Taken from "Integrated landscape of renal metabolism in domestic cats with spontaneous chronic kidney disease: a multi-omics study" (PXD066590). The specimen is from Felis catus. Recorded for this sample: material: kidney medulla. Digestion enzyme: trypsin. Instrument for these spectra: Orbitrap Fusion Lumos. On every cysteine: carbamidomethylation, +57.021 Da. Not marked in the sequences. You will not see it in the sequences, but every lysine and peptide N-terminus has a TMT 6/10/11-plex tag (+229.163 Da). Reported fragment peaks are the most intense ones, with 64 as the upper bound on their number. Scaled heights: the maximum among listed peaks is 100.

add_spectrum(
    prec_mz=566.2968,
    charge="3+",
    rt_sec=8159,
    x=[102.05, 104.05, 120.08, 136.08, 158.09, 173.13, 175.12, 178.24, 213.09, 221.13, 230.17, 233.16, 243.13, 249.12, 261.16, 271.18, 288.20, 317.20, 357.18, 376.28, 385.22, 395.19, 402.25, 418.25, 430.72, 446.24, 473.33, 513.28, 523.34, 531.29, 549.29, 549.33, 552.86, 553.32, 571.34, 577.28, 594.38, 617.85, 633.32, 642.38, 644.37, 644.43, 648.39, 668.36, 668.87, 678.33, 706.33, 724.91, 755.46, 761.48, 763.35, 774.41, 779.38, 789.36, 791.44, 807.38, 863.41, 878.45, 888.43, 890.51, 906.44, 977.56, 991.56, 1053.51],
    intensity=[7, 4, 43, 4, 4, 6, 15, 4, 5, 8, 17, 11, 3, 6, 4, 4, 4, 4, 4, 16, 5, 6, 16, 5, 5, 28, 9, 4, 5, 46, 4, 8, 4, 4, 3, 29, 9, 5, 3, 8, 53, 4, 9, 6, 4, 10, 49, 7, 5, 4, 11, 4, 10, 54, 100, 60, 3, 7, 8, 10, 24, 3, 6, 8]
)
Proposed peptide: SEMETVFLENLR (prob. 0.99)
Modifications: only the fixed ones; Formula: C71[13C]4H122N17[15N]O24S; Calculated mass: 1695.8705 Da; Error: -1.1 ppm; Bond coverage: 11 of 11; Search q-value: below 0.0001; Source protein: Hydroxypyruvate isomerase (putative) (HYI, A0ABI8AF89); Measured neutral mass: 1695.869 Da
Identified fragments:
| m/z | ion |
|---|---|
| 791.44 | y6 |
| 807.38 | b5 |
| 789.36 | b5-H2O |
| 644.37 | y5 |
| 706.33 | b4 |
| 531.29 | y4 |
| 120.08 | Imm-F |
| 577.28 | b3 |
| 446.24 | b2 |
| 906.44 | b6 |
| 230.17 | whole tag |
| 402.25 | y3 |
| 175.12 | y1 |
| 233.16 | FL-CO internal |
| 890.51 | y7 |
| 779.38 | a5 |
| 678.33 | a4 |
| 888.43 | b6-H2O |
| 1053.51 | b7 |
| 878.45 | a6 |
| 102.05 | Imm-E |
| 991.56 | y8 |
| 385.22 | y3-NH3 |
| 418.25 | a2 |
| 549.29 | a3 |
| 271.18 | y2-NH3 |
| 774.41 | y6-NH3 |
| 261.16 | FL internal |
| 288.20 | y2 |
| 317.20 | b1 |
| 158.09 | y1-NH3 |
| 104.05 | Imm-M |
| 513.28 | y4-H2O |
| 357.18 | LEN internal |
| 243.13 | LE internal |